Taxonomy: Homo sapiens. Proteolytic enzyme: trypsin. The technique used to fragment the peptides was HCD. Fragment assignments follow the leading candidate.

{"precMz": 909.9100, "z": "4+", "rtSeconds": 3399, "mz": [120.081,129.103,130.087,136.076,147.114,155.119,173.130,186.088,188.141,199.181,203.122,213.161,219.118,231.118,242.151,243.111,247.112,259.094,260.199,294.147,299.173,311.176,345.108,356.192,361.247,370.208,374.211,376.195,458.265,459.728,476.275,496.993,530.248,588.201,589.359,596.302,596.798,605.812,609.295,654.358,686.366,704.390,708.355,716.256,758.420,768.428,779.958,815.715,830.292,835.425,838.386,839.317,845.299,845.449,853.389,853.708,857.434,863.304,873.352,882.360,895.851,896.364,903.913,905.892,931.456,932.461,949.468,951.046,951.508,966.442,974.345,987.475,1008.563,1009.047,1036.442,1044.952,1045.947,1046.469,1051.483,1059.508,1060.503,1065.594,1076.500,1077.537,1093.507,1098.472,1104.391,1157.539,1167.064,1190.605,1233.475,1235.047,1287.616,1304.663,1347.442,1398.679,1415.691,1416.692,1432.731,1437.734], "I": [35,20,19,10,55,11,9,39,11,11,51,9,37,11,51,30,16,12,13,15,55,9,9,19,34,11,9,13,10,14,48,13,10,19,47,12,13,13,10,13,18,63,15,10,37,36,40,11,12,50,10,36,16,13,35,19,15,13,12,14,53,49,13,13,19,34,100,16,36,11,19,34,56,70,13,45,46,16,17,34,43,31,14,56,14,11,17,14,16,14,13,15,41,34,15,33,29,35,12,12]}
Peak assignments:
y1	147.114
y2	260.199
y3	361.247
y4	476.275
y5	589.359
y6	704.390
y7	835.425
y8	949.468
y9	1077.537
y10	1190.605
y11	1304.663
y12	1432.731
b2	231.118
b18²⁺	1045.947
y1-H2O	129.103
y1-NH3	130.087
y4-H2O	458.265
y8-H2O	931.456
y9-H2O	1059.508
y9-NH3	1060.503
y12-NH3	1415.691
y12-NH3²⁺	708.355
y15-NH3²⁺	857.434
b7-NH3	830.292
a2	203.122
int LGQ	299.173
y8-H2O 13C	932.461
y12-NH3 13C	1416.692
Peptide call: MVDEDQEEEEDKDSILGQIQNLQNMDLDTIK at M+1 (0.70); alternatively MVDEDQ(deam)EEEEDKDSILGQIQNLQNMDLDTIK (0.10); alternatively MVDEDQEEEEDKDSILGQ(deam)IQNLQNMDLDTIK (0.05)
From protein: Complexin-4 (CPLX4, Q7Z7G2); Measured neutral mass: 3635.611 Da (M+1 peak)